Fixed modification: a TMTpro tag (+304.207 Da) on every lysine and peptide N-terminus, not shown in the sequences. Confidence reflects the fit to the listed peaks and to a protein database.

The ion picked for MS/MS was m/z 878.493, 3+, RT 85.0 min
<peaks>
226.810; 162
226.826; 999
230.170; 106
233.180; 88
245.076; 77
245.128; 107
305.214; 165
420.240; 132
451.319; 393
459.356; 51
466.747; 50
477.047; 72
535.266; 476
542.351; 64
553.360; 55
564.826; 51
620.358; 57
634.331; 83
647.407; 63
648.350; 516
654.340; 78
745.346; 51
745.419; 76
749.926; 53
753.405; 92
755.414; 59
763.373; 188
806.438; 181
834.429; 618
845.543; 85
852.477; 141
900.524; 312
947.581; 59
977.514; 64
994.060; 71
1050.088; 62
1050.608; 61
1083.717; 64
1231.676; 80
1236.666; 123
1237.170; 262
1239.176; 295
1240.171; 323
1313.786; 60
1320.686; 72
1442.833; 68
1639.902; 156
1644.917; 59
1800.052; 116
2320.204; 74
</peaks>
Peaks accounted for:
451.319	y1+
542.351	y4++
1313.786	y6+
1442.833	y7+
1800.052	y10+
900.524	y10++
420.240	b1+
535.266	b2+
648.350	b3+
834.429	b4+
1320.686	b8+
620.358	a3+
806.438	a4+
305.214	whole tag
Rank 1: DDLWPFLETEEAKK
Confidence: high
Lower-ranked matches: none close
Mods: only the fixed ones
Backbone bonds with an ion: 8 of 13
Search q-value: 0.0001
Protein match: ADP-L-glycero-D-manno-heptose-6-epimerase (rfaD, Q6MHK5)
Location: 53-66
Protein's organism: Bdellovibrio bacteriovorus
Residues the ladder does not order: P5-L7, T9-E10, E11-K13

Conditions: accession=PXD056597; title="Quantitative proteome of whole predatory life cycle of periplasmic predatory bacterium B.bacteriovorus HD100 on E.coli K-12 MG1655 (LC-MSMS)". Organism(s): Bdellovibrio bacteriovorus HD100. Experimental condition: strain: HD100 and K-12 MG1655; material: cell pellet; genotype: wild type; medium: Ca/HEPES buffer. The peptides come from proteins digested with trypsin. Mass spectrometer used: Orbitrap Fusion Lumos.